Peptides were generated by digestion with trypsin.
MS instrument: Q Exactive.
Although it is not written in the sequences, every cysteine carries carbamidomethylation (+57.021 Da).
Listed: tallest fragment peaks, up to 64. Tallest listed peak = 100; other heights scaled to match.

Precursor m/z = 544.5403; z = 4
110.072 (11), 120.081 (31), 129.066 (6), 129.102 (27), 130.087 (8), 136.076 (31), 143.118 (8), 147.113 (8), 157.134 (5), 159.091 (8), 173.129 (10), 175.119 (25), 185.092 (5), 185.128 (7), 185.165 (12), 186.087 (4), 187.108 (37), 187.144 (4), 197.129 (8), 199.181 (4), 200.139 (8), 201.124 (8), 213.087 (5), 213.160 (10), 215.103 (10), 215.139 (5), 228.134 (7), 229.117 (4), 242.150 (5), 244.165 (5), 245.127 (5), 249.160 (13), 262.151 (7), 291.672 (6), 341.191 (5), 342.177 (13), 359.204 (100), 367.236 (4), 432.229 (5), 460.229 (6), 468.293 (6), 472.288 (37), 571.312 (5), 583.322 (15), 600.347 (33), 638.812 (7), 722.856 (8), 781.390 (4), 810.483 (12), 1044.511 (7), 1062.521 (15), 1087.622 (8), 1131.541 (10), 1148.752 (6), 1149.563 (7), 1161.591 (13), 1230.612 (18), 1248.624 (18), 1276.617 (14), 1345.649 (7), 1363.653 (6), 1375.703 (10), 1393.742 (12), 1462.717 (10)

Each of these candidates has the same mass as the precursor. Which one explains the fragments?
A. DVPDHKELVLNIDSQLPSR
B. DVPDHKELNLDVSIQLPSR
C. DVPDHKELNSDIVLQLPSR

(B)

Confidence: 99%
Assigned peaks: immonium H at 110.072, int(SI-CO) at 173.129, y1 at 175.119, int(PS) at 185.092, a2 at 187.108, int(VP) at 197.129, int(SI) at 201.124, int(PD) at 213.087, b2 at 215.103, y4-NH3^2 at 228.134, int(LD) at 229.117, int(IQ) at 242.150, y2-NH3 at 245.127, y2 at 262.151, y5-H2O^2 at 291.672, y3-H2O at 341.191, y3-NH3 at 342.177, y3 at 359.204, y4 at 472.288, y5-NH3 at 583.322, y5 at 600.347, b11^2 at 638.812, b13-H2O^2 at 722.856, b10 at 1161.591, a11 at 1248.624, b11 at 1276.617, b13 at 1462.717